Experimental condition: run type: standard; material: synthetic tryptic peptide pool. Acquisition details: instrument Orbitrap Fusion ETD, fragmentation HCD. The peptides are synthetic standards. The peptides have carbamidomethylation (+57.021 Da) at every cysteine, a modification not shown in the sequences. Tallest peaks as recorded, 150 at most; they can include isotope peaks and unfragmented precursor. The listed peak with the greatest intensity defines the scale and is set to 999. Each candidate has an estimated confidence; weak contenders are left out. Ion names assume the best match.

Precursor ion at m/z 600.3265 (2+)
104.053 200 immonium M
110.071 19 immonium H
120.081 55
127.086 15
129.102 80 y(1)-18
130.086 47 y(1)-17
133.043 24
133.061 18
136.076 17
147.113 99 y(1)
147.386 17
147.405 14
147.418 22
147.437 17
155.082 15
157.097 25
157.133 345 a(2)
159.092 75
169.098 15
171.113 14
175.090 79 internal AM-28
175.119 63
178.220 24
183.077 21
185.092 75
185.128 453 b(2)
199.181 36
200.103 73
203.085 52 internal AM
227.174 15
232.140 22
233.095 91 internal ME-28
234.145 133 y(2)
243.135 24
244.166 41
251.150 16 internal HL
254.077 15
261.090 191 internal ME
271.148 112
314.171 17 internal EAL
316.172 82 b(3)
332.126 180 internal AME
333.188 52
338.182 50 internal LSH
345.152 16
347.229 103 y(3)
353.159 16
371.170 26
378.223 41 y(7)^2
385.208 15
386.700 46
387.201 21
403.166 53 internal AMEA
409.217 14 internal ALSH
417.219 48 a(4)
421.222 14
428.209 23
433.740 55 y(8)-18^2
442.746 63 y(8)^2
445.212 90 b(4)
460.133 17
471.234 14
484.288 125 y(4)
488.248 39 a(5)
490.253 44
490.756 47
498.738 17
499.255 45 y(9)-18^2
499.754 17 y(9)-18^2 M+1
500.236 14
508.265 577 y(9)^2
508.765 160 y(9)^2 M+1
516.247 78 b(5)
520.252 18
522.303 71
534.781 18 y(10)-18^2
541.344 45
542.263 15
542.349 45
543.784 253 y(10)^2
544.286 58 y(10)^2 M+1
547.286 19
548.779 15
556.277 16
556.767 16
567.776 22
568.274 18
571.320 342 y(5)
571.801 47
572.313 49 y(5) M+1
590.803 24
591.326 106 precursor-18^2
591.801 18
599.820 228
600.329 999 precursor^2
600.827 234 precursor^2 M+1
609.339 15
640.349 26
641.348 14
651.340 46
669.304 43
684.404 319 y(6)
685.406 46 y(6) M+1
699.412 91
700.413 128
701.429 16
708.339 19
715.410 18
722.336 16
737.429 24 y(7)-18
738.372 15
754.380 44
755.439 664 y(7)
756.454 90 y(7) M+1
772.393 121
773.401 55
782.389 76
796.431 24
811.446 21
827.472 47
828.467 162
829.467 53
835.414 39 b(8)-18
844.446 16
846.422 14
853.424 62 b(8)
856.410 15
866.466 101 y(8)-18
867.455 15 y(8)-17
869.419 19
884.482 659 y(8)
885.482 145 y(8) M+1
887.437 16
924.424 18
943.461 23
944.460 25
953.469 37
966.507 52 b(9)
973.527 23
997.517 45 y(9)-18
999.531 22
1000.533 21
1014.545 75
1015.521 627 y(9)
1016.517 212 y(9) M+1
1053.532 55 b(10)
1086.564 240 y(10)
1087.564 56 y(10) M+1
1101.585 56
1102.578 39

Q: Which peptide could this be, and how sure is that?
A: LAMEALSHLSK
Probability: 0.99